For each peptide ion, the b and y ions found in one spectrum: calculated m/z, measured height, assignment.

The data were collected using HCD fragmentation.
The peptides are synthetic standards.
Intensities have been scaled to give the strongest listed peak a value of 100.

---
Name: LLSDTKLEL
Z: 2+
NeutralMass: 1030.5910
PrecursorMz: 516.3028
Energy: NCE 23
productMz: [132.102,227.175,261.145,314.207,374.229,386.234,403.219,429.234,450.755,459.761,502.324,530.282,603.371,658.377,718.398,771.461,805.430,900.504,918.514]
h: [5.9,46.3,1.0,3.4,0.5,0.2,1.4,1.2,5.7,4.2,1.6,0.6,6.4,1.0,6.5,2.4,100.0,7.3,9.4]
ann: ["y1","b2","y2","b3","y3","b7^2+","y7^2+","b4","b8^2+","y8^2+","y4","b5","y5","b6","y6","b7","y7","b8","y8"]

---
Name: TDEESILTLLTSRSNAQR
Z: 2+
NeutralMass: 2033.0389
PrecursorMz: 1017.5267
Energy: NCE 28
productMz: [175.119,217.082,303.178,346.124,374.215,475.167,562.199,573.323,575.290,623.847,675.283,680.389,736.931,780.447,788.367,844.968,889.415,909.489,919.470,967.003,1002.499,1032.554,1359.770,1459.764,1859.935]
h: [9.9,0.8,1.3,1.6,1.4,1.4,2.2,0.9,4.5,1.5,2.8,1.8,1.4,14.8,2.3,13.8,1.4,100.0,0.9,1.4,7.4,1.6,1.4,1.5,3.6]
ann: ["y1","b2","y2","b3","y3","b4","b5","y10^2+","y5","y11^2+","b6","y12^2+","y13^2+","y14^2+","b7","y15^2+","b8","y16^2+","y8","y17^2+","b9","y9","y12","b13","b17"]

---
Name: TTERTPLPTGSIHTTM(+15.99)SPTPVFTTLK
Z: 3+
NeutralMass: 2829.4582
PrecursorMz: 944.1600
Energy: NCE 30
productMz: [147.113,260.197,361.245,462.292,488.246,571.296,589.294,609.361,696.367,746.891,788.906,797.415,799.431,805.482,870.933,914.449,917.474,997.531,1003.582,1013.499,1016.525,1090.614,1111.560,1141.585,1185.094,1237.650,1254.669,1338.697,1391.728,1439.745]
h: [34.4,39.4,40.8,27.0,12.2,8.6,9.1,29.6,78.7,61.3,51.9,33.9,82.4,42.1,21.2,37.2,20.7,11.3,59.9,89.6,11.0,47.6,52.9,33.6,9.4,12.6,100.0,28.1,9.9,23.1]
ann: ["y1","y2","y3","y4","b4","b11^2+","b5","y5","b13^2+","b14^2+","y14^2+","b15^2+","b7","y7","b16^2+","b17^2+","y17^2+","b9","y9","b19^2+","y19^2+","y10","b21^2+","b11","b22^2+","y11","b12","y12","b13","y13"]

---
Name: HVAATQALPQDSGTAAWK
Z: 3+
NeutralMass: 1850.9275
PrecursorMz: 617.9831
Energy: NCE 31
productMz: [147.113,159.094,237.135,304.661,308.172,333.192,340.180,480.257,530.757,587.299,608.315,633.336,679.352,720.367,792.436,835.394,963.453,1060.506]
h: [36.4,16.4,30.7,17.6,5.9,11.4,23.5,8.1,80.2,8.0,51.4,12.1,100.0,25.6,29.4,32.3,12.0,87.2]
ann: ["y1","imm(W)","b2","b6^2+","b3","y2","b7^2+","b5","y10^2+","y11^2+","b6","y6","b7","y7","b8","y8","y9","y10"]

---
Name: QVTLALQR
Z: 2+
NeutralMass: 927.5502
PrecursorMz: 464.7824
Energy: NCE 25
productMz: [175.119,228.134,300.695,303.178,329.182,351.219,400.753,416.262,442.266,487.299,513.303,600.383,701.430,754.446,800.499]
h: [6.9,18.1,5.0,14.1,3.7,10.5,0.7,39.4,0.9,87.9,0.7,28.6,100.0,0.2,5.0]
ann: ["y1","b2","y5^2+","y2","b3","y6^2+","y7^2+","y3","b4","y4","b5","y5","y6","b7","y7"]